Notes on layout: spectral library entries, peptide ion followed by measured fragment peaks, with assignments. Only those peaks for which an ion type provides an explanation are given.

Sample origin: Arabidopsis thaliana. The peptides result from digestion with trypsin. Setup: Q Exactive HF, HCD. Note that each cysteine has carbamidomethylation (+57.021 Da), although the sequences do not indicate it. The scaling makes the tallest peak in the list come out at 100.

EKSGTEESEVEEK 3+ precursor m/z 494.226
102.056:100 "a1"
129.102:54 "y1-18"
130.086:18 "y1-17"
147.112:11 "y1"
189.086:15 "internal-ES-28"
217.082:14 "internal-ES"
240.134:68 "b2-18"
258.144:17 "b2"
259.091:13 "internal-EE"
276.155:71 "y2"
384.184:14 "b4-18"
387.189:56 "y3-18"
405.196:46 "y3"
485.231:16 "b5-18"
504.262:85 "y4"
615.290:15 "y5-18"
632.280:13 "b6"
633.307:61 "y5"
720.342:99 "y6"
Conf.: near certain, 99%

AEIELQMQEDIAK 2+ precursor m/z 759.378
102.056:6 "Imm-E"
129.102:28 "y1-18"
130.086:7 "y1-17"
147.113:29 "y1"
173.091:36 "a2"
201.087:100 "b2"
201.122:6 "y2-17"
215.139:31 "internal-EI-28"
218.150:25 "y2"
225.123:8 "internal-EI-18"
242.150:5 "internal-LQ"
243.133:69 "internal-EI"
286.176:7 "a3"
314.171:57 "b3"
331.230:8 "y3"
356.217:9 "internal-IEL"
415.219:9 "a4"
443.214:49 "b4"
446.262:22 "y4"
484.274:6 "internal-IELQ"
556.297:6 "b5"
575.304:12 "y5"
703.357:36 "y6"
834.398:55 "y7"
962.460:65 "y8"
1075.540:64 "y9"
1186.563:6 "y10-18"
1204.588:56 "y10"
1317.665:11 "y11"
Conf.: near certain, 99%

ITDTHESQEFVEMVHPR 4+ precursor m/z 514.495
102.055:14 "Imm-E"
104.053:11 "Imm-M"
110.072:36 "Imm-H"
120.081:100 "Imm-F"
175.118:16 "y1"
187.144:28 "a2"
205.119:8 "y3^2+"
215.140:13 "b2"
272.171:59 "y2"
320.172:8 "y5^2+"
375.689:10 "y6-18^2+"
384.694:10 "y6^2+"
409.230:46 "y3"
434.230:4 "y7^2+"
507.766:3 "y8^2+"
508.302:36 "y4"
639.340:47 "y5"
750.372:11 "y6-18"
751.354:3 "y6-17"
768.382:82 "y6"
867.452:31 "y7"
912.400:3 "b8"
1014.514:4 "y8"
1041.455:3 "b9"
Conf.: near certain, 99%